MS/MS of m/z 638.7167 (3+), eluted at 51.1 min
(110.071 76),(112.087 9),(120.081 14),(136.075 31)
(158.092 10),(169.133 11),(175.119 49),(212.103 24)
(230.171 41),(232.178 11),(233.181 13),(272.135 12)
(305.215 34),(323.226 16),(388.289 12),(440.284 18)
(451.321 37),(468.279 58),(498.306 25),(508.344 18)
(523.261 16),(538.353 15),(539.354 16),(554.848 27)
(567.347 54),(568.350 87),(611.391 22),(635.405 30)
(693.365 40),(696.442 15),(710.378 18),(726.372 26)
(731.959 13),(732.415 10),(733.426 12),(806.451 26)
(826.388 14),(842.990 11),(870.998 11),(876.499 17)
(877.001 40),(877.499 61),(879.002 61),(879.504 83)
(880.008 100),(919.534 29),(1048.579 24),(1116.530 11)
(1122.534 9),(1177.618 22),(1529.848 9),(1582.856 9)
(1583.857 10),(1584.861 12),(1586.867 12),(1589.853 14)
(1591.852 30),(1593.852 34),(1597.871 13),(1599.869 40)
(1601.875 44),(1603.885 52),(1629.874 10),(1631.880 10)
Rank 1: [TMTpro]-K[TMTpro]EELIGIAYNR
Probability correct: 0.99
Mods: a TMTpro tag on the N-terminus and a TMTpro tag on K1
Mass error: +2.7 ppm
Share of listed intensity explained: 23%
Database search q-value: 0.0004
Neutral mass: 1913.128 Da
Peak labels:
(110.071 76) n/a,(112.087 9) Imm-R-NH3,(120.081 14) n/a,(136.075 31) Imm-Y
(158.092 10) y1-NH3,(169.133 11) n/a,(175.119 49) y1,(212.103 24) n/a
(230.171 41) n/a,(232.178 11) n/a,(233.181 13) n/a,(272.135 12) y2-NH3
(305.215 34) tag ion,(323.226 16) n/a,(388.289 12) n/a,(440.284 18) n/a
(451.321 37) n/a,(468.279 58) n/a,(498.306 25) b3²⁺,(508.344 18) n/a
(523.261 16) y4,(538.353 15) n/a,(539.354 16) n/a,(554.848 27) b4²⁺
(567.347 54) n/a,(568.350 87) n/a,(611.391 22) b5²⁺,(635.405 30) n/a
(693.365 40) y6,(696.442 15) b7²⁺,(710.378 18) n/a,(726.372 26) n/a
(731.959 13) b8²⁺,(732.415 10) n/a,(733.426 12) n/a,(806.451 26) y7
(826.388 14) n/a,(842.990 11) n/a,(870.998 11) n/a,(876.499 17) n/a
(877.001 40) n/a,(877.499 61) n/a,(879.002 61) n/a,(879.504 83) n/a
(880.008 100) n/a,(919.534 29) y8,(1048.579 24) y9,(1116.530 11) n/a
(1122.534 9) n/a,(1177.618 22) y10,(1529.848 9) n/a,(1582.856 9) n/a
(1583.857 10) n/a,(1584.861 12) n/a,(1586.867 12) n/a,(1589.853 14) n/a
(1591.852 30) n/a,(1593.852 34) n/a,(1597.871 13) n/a,(1599.869 40) n/a
(1601.875 44) n/a,(1603.885 52) n/a,(1629.874 10) n/a,(1631.880 10) n/a

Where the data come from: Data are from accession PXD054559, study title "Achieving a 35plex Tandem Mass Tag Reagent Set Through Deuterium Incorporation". Sample species: Homo sapiens. Recorded for this sample: material: cells. The protease here was trypsin. For these spectra the fragmentation method was HCD.